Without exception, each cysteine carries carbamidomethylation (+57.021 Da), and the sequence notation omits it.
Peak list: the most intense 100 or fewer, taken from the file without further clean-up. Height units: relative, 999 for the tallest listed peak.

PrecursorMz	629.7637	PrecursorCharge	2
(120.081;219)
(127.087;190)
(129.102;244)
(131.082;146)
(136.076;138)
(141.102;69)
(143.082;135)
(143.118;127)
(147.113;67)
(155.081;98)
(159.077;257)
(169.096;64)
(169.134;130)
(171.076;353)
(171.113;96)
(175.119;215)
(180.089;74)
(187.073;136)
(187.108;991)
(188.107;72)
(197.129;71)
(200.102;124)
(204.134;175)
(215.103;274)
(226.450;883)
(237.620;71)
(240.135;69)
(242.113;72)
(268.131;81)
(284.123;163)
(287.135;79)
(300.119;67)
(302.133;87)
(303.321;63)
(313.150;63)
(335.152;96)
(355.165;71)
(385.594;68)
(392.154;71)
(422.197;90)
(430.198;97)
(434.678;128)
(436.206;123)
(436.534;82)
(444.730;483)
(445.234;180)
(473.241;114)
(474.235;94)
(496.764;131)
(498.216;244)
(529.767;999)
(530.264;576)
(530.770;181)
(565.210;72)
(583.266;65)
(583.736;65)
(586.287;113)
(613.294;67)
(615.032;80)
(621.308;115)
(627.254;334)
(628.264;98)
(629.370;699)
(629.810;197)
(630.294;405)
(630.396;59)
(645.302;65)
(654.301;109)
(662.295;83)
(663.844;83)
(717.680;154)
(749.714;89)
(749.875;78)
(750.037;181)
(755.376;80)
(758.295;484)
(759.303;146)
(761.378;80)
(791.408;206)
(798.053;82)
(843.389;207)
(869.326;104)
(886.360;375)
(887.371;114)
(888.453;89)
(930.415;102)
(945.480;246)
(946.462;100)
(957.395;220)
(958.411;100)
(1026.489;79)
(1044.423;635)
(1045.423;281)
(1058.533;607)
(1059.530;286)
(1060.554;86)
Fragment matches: 175.119 y1 +R, 335.152 y2 +C, 498.216 y3 +Y, 627.254 y4 +E, 758.295 y5 +M, 886.360 y6 +Q, 957.395 y7 +A, 1044.423 y8 +S, 215.103 b2 +DV, 302.133 b3 +S, 869.326 y6-NH3, 434.678 y6-H2O^2, 284.123 b3-H2O, 355.165 b4-H2O, 187.108 a2, 287.135 internal-SAQ, 136.076 immonium Y, 759.303 y5 isotope, 887.371 y6 isotope, 1045.423 y8 isotope
Putative IDs:
* DVSAQMEYCR: very high
Formula: C50H79N15O19S2
Calculated mass: 1257.5118 Da
Matched intensity: 29%
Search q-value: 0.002
Protein: Fibrinogen beta chain (FGB, P02675)
Taxon: Homo sapiens
Measured neutral mass: 1257.513 Da
Specificity: one end was not made by the enzyme
Order not fixed by the main ion series: D1-V2

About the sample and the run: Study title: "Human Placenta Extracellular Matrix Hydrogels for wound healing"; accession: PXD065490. The origin of the sample is Homo sapiens. Sample conditions: material: decellularized placental extracellular matrix. The digesting enzyme was trypsin. The instrument in this experiment was Orbitrap Exploris 480.